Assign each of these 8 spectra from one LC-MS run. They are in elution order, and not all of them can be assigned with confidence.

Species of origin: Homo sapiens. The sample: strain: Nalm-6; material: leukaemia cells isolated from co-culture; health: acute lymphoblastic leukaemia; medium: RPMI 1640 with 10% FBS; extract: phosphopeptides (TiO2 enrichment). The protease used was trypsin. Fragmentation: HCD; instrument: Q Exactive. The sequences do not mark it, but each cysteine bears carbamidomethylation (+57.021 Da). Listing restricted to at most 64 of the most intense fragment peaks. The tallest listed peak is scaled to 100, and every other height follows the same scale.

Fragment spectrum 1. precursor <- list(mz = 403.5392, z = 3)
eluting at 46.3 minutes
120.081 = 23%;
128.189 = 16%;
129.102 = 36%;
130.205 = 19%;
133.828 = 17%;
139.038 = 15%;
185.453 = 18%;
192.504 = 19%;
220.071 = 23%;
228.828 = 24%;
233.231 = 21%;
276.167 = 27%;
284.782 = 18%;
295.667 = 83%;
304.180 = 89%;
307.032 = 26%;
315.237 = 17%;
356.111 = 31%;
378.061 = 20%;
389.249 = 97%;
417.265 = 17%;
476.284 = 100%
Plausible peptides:
* KPSVGS[+79.9663]PSLTR [75%]
* KPS[+79.9663]VGSPSLTR [15%]
Neutral mass: 1207.596 Da
Identified fragments for the first candidate:
120.081 = 23% ?;
128.189 = 16% ?;
129.102 = 36% ?;
130.205 = 19% ?;
133.828 = 17% ?;
139.038 = 15% ?;
185.453 = 18% ?;
192.504 = 19% ?;
220.071 = 23% ?;
228.828 = 24% ?;
233.231 = 21% ?;
276.167 = 27% y2;
284.782 = 18% ?;
295.667 = 83% ?;
304.180 = 89% ?;
307.032 = 26% ?;
315.237 = 17% ?;
356.111 = 31% ?;
378.061 = 20% ?;
389.249 = 97% y3;
417.265 = 17% ?;
476.284 = 100% y4

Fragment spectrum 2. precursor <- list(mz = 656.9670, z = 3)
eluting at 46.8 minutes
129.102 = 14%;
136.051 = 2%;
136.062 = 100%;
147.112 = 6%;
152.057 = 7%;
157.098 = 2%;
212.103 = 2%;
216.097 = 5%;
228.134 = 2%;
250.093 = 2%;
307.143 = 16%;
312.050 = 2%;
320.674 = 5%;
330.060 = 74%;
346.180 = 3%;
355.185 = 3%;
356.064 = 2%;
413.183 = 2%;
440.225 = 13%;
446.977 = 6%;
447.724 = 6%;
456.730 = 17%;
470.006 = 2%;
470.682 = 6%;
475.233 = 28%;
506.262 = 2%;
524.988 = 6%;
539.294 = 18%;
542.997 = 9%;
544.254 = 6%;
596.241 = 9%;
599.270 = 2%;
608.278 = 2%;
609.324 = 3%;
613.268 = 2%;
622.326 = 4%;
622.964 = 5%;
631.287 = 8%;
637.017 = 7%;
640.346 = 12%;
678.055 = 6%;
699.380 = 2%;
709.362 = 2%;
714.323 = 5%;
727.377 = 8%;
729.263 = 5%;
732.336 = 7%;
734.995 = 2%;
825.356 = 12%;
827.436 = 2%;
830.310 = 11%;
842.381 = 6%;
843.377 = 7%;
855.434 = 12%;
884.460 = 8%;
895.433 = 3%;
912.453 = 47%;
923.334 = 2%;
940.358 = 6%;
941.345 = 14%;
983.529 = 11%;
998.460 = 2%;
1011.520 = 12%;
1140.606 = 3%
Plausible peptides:
* RGPEVTSQGVQTSS[+79.9663]PACK [95%]
* RGPEVTSQGVQTS[+79.9663]SPACK [5%]
Molecular formula: C76H130N25O32PS | Explained intensity: 52% | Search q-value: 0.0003 | Neutral mass: 1967.879 Da
Identified fragments for the first candidate:
129.102 = 14% y1-H2O;
136.051 = 2% ?;
136.062 = 100% ?;
147.112 = 6% y1;
152.057 = 7% ?;
157.098 = 2% internal GV;
212.103 = 2% b4-NH3++;
216.097 = 5% internal SQ;
228.134 = 2% internal VQ;
250.093 = 2% ?;
307.143 = 16% y2;
312.050 = 2% ?;
320.674 = 5% b6++;
330.060 = 74% ?;
346.180 = 3% ?;
355.185 = 3% b7-H2O++;
356.064 = 2% ?;
413.183 = 2% ?;
440.225 = 13% b4;
446.977 = 6% ?;
447.724 = 6% b9-H2O++;
456.730 = 17% b9++;
470.006 = 2% ?;
470.682 = 6% y8-H2O++;
475.233 = 28% y4;
506.262 = 2% b10++;
524.988 = 6% ?;
539.294 = 18% b5;
542.997 = 9% ?;
544.254 = 6% y5-H3PO4;
596.241 = 9% ?;
599.270 = 2% ?;
608.278 = 2% ?;
609.324 = 3% ?;
613.268 = 2% ?;
622.326 = 4% b6-H2O;
622.964 = 5% ?;
631.287 = 8% y6-H3PO4;
637.017 = 7% ?;
640.346 = 12% b6;
678.055 = 6% ?;
699.380 = 2% a7;
709.362 = 2% b7-H2O;
714.323 = 5% ?;
727.377 = 8% b7;
729.263 = 5% y6;
732.336 = 7% y7-H3PO4;
734.995 = 2% ?;
825.356 = 12% ?;
827.436 = 2% a8;
830.310 = 11% y7;
842.381 = 6% ?;
843.377 = 7% ?;
855.434 = 12% b8;
884.460 = 8% a9;
895.433 = 3% b9-NH3;
912.453 = 47% b9;
923.334 = 2% ?;
940.358 = 6% y8-H2O;
941.345 = 14% y8-NH3;
983.529 = 11% a10;
998.460 = 2% ?;
1011.520 = 12% b10;
1140.606 = 3% ?

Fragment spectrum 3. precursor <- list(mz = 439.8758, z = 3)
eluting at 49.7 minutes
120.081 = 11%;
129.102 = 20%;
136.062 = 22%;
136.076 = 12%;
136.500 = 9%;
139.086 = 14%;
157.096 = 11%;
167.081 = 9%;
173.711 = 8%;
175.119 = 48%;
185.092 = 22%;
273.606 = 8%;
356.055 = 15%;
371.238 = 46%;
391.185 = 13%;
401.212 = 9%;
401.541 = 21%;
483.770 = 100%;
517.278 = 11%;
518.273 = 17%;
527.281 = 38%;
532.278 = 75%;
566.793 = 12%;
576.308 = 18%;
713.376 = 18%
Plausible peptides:
* SPS[+79.9663]PRPNMPVR [50%]
* S[+79.9663]PSPRPNMPVR [45%]
Neutral mass: 1316.606 Da
Identified fragments for the first candidate:
120.081 = 11% ?;
129.102 = 20% ?;
136.062 = 22% ?;
136.076 = 12% ?;
136.500 = 9% ?;
139.086 = 14% ?;
157.096 = 11% a2;
167.081 = 9% b2-H2O;
173.711 = 8% ?;
175.119 = 48% y1;
185.092 = 22% b2;
273.606 = 8% ?;
356.055 = 15% ?;
371.238 = 46% y3;
391.185 = 13% ?;
401.212 = 9% ?;
401.541 = 21% ?;
483.770 = 100% y8++;
517.278 = 11% ?;
518.273 = 17% ?;
527.281 = 38% ?;
532.278 = 75% ?;
566.793 = 12% ?;
576.308 = 18% ?;
713.376 = 18% y6

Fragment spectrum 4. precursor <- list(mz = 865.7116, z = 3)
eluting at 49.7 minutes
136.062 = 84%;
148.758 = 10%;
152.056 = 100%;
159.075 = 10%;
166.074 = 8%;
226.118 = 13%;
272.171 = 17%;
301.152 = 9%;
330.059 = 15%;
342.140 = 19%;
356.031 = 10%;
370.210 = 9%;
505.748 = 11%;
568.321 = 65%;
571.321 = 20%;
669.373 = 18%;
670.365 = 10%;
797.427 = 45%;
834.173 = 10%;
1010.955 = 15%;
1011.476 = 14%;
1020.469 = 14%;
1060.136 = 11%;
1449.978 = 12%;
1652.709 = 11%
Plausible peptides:
* SAS[+79.9663]NVPSGKSTDEEEEAQTPQAPR [30%]
* SASNVPS[+79.9663]GKSTDEEEEAQTPQAPR [25%]
* SASNVPSGKS[+79.9663]TDEEEEAQTPQAPR [15%]
* SASNVPSGKST[+79.9663]DEEEEAQTPQAPR [10%]
* something else [20%]
Neutral mass: 2594.113 Da
Identified fragments for the first candidate:
136.062 = 84% ?;
148.758 = 10% ?;
152.056 = 100% ?;
159.075 = 10% b2;
166.074 = 8% ?;
226.118 = 13% ?;
272.171 = 17% y2;
301.152 = 9% internal AQT;
330.059 = 15% ?;
342.140 = 19% b4-H3PO4;
356.031 = 10% ?;
370.210 = 9% internal PSGK;
505.748 = 11% ?;
568.321 = 65% y5;
571.321 = 20% ?;
669.373 = 18% y6;
670.365 = 10% ?;
797.427 = 45% y7;
834.173 = 10% ?;
1010.955 = 15% ?;
1011.476 = 14% ?;
1020.469 = 14% y19-NH3++;
1060.136 = 11% ?;
1449.978 = 12% ?;
1652.709 = 11% ?

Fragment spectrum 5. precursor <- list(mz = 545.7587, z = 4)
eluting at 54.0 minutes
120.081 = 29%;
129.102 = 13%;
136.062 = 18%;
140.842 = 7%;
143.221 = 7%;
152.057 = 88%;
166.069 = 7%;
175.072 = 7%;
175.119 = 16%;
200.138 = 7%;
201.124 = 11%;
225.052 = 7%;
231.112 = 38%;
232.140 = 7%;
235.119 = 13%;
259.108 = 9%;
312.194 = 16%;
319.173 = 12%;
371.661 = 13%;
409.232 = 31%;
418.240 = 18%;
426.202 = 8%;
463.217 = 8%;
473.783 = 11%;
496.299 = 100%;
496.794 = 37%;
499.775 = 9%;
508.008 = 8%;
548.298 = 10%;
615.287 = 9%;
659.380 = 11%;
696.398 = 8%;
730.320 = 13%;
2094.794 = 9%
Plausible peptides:
* QFDSSGS[+79.9663]PAKPHTTLQVSGR [55%]
* QFDS[+79.9663]SGSPAKPHTTLQVSGR [20%]
* QFDSS[+79.9663]GSPAKPHTTLQVSGR [15%]
Neutral mass: 2179.006 Da
Identified fragments for the first candidate:
120.081 = 29% Imm-F;
129.102 = 13% ?;
136.062 = 18% ?;
140.842 = 7% ?;
143.221 = 7% ?;
152.057 = 88% ?;
166.069 = 7% ?;
175.072 = 7% ?;
175.119 = 16% y1;
200.138 = 7% ?;
201.124 = 11% ?;
225.052 = 7% ?;
231.112 = 38% ?;
232.140 = 7% y2;
235.119 = 13% ?;
259.108 = 9% b2-NH3;
312.194 = 16% ?;
319.173 = 12% y3;
371.661 = 13% ?;
409.232 = 31% ?;
418.240 = 18% y4;
426.202 = 8% ?;
463.217 = 8% ?;
473.783 = 11% ?;
496.299 = 100% ?;
496.794 = 37% ?;
499.775 = 9% y9++;
508.008 = 8% ?;
548.298 = 10% y10++;
615.287 = 9% ?;
659.380 = 11% y6;
696.398 = 8% y13++;
730.320 = 13% ?;
2094.794 = 9% ?

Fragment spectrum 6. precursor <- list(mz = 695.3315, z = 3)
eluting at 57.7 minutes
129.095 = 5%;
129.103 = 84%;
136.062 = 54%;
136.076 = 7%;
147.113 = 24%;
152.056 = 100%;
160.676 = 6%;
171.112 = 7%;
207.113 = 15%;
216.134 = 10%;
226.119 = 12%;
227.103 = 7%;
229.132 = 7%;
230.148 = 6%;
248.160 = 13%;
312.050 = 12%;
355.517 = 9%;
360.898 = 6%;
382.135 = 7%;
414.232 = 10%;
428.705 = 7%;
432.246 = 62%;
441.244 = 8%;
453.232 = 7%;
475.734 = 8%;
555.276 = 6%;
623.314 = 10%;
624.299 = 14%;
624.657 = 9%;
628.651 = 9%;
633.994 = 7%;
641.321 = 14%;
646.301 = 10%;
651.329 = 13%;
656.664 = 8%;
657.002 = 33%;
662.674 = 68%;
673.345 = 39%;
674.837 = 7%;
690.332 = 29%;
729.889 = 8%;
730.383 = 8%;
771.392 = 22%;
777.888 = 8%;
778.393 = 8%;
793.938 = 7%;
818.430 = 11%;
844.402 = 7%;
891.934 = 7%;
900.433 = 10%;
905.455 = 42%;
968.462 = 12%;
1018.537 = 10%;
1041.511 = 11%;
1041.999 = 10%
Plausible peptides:
* NS[+79.9663]SEKLPTELSKEEPSTK [75%]
* NSS[+79.9663]EKLPTELSKEEPSTK [25%]
Neutral mass: 2082.973 Da
Identified fragments for the first candidate:
129.095 = 5% ?;
129.103 = 84% y1-H2O;
136.062 = 54% ?;
136.076 = 7% ?;
147.113 = 24% y1;
152.056 = 100% ?;
160.676 = 6% ?;
171.112 = 7% ?;
207.113 = 15% ?;
216.134 = 10% ?;
226.119 = 12% ?;
227.103 = 7% ?;
229.132 = 7% ?;
230.148 = 6% y2-H2O;
248.160 = 13% y2;
312.050 = 12% ?;
355.517 = 9% ?;
360.898 = 6% ?;
382.135 = 7% ?;
414.232 = 10% y4-H2O;
428.705 = 7% ?;
432.246 = 62% y4;
441.244 = 8% ?;
453.232 = 7% y8++;
475.734 = 8% ?;
555.276 = 6% ?;
623.314 = 10% ?;
624.299 = 14% ?;
624.657 = 9% ?;
628.651 = 9% ?;
633.994 = 7% ?;
641.321 = 14% b6-H3PO4;
646.301 = 10% ?;
651.329 = 13% ?;
656.664 = 8% ?;
657.002 = 33% ?;
662.674 = 68% precursor-H3PO4+++;
673.345 = 39% y12++;
674.837 = 7% ?;
690.332 = 29% y6;
729.889 = 8% y13++;
730.383 = 8% ?;
771.392 = 22% ?;
777.888 = 8% b14-H3PO4++;
778.393 = 8% b14-H3PO4++ isotope;
793.938 = 7% y14++;
818.430 = 11% y7;
844.402 = 7% ?;
891.934 = 7% ?;
900.433 = 10% ?;
905.455 = 42% y8;
968.462 = 12% b9-H3PO4;
1018.537 = 10% y9;
1041.511 = 11% ?;
1041.999 = 10% ?

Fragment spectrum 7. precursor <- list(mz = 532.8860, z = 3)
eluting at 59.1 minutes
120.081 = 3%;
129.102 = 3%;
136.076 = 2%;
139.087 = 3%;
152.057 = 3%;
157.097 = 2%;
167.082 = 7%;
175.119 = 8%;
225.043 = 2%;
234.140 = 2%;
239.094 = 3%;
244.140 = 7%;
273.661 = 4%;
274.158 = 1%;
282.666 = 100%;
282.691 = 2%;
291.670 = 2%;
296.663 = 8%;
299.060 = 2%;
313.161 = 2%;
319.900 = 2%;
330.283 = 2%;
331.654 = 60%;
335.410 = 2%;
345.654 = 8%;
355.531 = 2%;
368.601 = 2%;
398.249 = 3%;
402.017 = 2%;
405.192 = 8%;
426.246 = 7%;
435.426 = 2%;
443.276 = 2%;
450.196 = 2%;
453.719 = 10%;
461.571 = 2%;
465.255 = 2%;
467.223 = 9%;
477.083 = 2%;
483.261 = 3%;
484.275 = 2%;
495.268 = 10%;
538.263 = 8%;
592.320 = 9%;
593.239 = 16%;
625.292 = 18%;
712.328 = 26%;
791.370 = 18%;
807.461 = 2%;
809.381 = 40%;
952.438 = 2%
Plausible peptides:
* RSS[+79.9663]LS[+79.9663]PPSSAYER [90%]
* RS[+79.9663]SLS[+79.9663]PPSSAYER [5%]
Molecular formula: C60H99N19O28P2 | Explained intensity: 42% | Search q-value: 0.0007 | Neutral mass: 1595.636 Da
Identified fragments for the first candidate:
120.081 = 3% ?;
129.102 = 3% ?;
136.076 = 2% Imm-Y;
139.087 = 3% ?;
152.057 = 3% ?;
157.097 = 2% ?;
167.082 = 7% ?;
175.119 = 8% y1;
225.043 = 2% ?;
234.140 = 2% ?;
239.094 = 3% ?;
244.140 = 7% b2;
273.661 = 4% ?;
274.158 = 1% ?;
282.666 = 100% ?;
282.691 = 2% ?;
291.670 = 2% ?;
296.663 = 8% ?;
299.060 = 2% ?;
313.161 = 2% b3-H3PO4;
319.900 = 2% ?;
330.283 = 2% ?;
331.654 = 60% ?;
335.410 = 2% ?;
345.654 = 8% b6-H3PO4++;
355.531 = 2% ?;
368.601 = 2% ?;
398.249 = 3% ?;
402.017 = 2% ?;
405.192 = 8% y7++;
426.246 = 7% b4-H3PO4;
435.426 = 2% ?;
443.276 = 2% ?;
450.196 = 2% y3-NH3;
453.719 = 10% y8++;
461.571 = 2% ?;
465.255 = 2% ?;
467.223 = 9% y3;
477.083 = 2% ?;
483.261 = 3% ?;
484.275 = 2% ?;
495.268 = 10% ?;
538.263 = 8% y4;
592.320 = 9% ?;
593.239 = 16% b5-H3PO4;
625.292 = 18% y5;
712.328 = 26% y6;
791.370 = 18% y7-H2O;
807.461 = 2% ?;
809.381 = 40% y7;
952.438 = 2% ?

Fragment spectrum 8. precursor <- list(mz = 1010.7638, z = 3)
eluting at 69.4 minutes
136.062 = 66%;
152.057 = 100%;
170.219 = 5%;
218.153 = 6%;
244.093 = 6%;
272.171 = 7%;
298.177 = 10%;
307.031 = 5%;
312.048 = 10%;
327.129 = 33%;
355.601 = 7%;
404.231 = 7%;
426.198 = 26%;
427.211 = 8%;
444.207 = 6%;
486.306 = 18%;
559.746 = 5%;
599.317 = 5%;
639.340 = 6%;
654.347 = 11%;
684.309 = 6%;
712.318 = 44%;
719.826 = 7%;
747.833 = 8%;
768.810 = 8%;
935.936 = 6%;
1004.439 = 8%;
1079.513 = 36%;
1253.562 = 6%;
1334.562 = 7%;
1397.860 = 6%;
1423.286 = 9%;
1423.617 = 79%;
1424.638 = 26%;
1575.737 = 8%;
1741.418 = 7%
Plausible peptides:
* TPVEAGVS[+79.9663]QSDAENAAPSCPDEHDTLPR [45%]
* TPVEAGVSQS[+79.9663]DAENAAPSCPDEHDTLPR [40%]
* something else [15%]
Neutral mass: 3029.270 Da
Identified fragments for the first candidate:
136.062 = 66% ?;
152.057 = 100% ?;
170.219 = 5% ?;
218.153 = 6% ?;
244.093 = 6% ?;
272.171 = 7% y2;
298.177 = 10% b3;
307.031 = 5% ?;
312.048 = 10% ?;
327.129 = 33% ?;
355.601 = 7% ?;
404.231 = 7% ?;
426.198 = 26% ?;
427.211 = 8% b4;
444.207 = 6% ?;
486.306 = 18% y4;
559.746 = 5% ?;
599.317 = 5% ?;
639.340 = 6% ?;
654.347 = 11% b7;
684.309 = 6% ?;
712.318 = 44% y12++;
719.826 = 7% ?;
747.833 = 8% y13++;
768.810 = 8% ?;
935.936 = 6% ?;
1004.439 = 8% ?;
1079.513 = 36% y9;
1253.562 = 6% b13-H3PO4;
1334.562 = 7% ?;
1397.860 = 6% ?;
1423.286 = 9% ?;
1423.617 = 79% y12;
1424.638 = 26% ?;
1575.737 = 8% ?;
1741.418 = 7% ?